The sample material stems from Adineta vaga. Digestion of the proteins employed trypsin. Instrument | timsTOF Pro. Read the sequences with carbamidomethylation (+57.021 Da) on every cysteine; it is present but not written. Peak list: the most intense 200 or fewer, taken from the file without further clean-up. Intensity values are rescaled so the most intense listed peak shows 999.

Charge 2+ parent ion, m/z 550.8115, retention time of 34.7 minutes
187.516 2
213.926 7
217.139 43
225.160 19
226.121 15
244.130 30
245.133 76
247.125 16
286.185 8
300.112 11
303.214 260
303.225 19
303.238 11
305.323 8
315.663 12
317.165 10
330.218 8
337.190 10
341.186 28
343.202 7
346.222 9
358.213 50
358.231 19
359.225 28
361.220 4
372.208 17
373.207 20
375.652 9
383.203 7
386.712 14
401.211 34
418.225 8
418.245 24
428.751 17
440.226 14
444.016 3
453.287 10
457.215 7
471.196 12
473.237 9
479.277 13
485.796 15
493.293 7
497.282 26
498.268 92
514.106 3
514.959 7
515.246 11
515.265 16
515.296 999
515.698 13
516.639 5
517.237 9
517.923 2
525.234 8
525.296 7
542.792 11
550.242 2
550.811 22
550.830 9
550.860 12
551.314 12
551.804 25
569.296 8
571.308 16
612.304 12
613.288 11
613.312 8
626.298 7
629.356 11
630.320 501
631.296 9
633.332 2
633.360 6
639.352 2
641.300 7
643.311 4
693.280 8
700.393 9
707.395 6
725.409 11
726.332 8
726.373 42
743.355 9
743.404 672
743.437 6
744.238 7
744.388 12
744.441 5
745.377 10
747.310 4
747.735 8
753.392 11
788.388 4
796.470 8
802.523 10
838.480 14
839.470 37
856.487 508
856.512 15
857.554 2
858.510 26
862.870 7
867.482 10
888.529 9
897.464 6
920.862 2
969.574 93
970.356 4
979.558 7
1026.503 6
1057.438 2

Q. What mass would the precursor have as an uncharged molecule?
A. The expression (m/z − 1.00728) × 2 evaluates to 1099.608 Da.

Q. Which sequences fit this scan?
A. MLIIDPDKR [firm]

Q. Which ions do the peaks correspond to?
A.
217.139  a2+
244.130  internal-DK
245.133  b2+
286.185  y2-NH3+
303.214  y2+
315.663  y5++
330.218  a3+
358.213  b3+
372.208  y6++
401.211  y3-NH3+
418.245  y3+
428.751  y7++
453.287  b4-H2O+
497.282  y4-H2O+
498.268  y4-NH3+
515.296  y4+
550.811  parent++
551.314  parent++ iso1
612.304  y5-H2O+
613.288  y5-NH3+
613.312  y5-H2O+ iso1
630.320  y5+
725.409  y6-H2O+
726.373  y6-NH3+
743.404  y6+
838.480  y7-H2O+
839.470  y7-NH3+
856.487  y7+
969.574  y8+

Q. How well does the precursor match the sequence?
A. The m/z calculates to 550.8103, so the error is +2.3 ppm.

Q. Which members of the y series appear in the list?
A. y2, y3, y4, y5, y6, y7 and y8.

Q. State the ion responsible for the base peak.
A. The ion observed at m/z 515.296 is y4+. It represents the last 4 residues (PDKR), charge 1+.

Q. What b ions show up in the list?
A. b2 and b3.